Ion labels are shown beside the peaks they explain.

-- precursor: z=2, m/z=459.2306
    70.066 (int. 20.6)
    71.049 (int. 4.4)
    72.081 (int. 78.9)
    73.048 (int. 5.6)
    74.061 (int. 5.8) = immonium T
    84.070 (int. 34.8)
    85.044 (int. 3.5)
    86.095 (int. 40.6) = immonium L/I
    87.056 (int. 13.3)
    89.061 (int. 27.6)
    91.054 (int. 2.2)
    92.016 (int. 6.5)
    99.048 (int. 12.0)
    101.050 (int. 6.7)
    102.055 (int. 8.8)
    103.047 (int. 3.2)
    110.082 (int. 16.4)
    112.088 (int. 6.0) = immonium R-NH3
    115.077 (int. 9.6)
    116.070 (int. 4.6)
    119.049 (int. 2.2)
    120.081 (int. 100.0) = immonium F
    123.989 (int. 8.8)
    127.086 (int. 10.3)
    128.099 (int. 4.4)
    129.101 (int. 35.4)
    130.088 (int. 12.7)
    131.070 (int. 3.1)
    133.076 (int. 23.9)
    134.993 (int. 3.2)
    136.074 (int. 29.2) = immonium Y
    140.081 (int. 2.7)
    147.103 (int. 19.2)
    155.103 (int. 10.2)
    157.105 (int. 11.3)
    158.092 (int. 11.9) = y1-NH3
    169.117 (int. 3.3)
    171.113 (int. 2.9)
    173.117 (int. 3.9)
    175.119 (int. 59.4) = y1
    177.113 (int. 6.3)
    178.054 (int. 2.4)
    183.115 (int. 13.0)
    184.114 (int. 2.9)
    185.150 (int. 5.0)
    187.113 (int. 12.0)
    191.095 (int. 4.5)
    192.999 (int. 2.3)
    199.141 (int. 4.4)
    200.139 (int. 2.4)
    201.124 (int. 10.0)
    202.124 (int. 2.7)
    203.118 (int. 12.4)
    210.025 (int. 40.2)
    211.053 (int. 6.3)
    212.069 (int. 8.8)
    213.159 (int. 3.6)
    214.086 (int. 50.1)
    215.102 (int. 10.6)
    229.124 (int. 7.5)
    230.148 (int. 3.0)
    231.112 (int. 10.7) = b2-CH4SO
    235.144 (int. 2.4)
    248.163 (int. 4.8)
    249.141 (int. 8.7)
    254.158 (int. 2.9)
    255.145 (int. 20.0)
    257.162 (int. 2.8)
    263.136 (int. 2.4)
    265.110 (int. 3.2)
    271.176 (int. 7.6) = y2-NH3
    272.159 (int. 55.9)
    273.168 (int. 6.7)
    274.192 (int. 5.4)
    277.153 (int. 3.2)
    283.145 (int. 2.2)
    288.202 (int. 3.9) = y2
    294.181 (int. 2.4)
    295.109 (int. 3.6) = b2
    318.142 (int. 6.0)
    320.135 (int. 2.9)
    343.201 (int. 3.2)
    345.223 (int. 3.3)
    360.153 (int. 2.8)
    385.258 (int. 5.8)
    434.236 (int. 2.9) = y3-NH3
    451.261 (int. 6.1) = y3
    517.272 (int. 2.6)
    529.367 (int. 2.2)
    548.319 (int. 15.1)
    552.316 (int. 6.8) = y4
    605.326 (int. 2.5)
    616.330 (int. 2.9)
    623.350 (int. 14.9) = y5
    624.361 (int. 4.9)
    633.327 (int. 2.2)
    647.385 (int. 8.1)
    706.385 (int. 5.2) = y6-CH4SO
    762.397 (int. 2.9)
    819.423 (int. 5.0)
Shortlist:
- FM[+15.9949]ATYLR | 0.99
Elemental formula: C42H64N10O11S; Calculated monoisotopic mass: 916.4477 Da; Matched intensity: 28%

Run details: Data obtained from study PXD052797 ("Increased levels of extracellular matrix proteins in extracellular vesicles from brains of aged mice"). Organism of origin: Mus musculus. Recorded for this sample: strain: C57BL/6J; material: brain extracellular vesicles. Digest: trypsin. Instrument used: Q Exactive HF.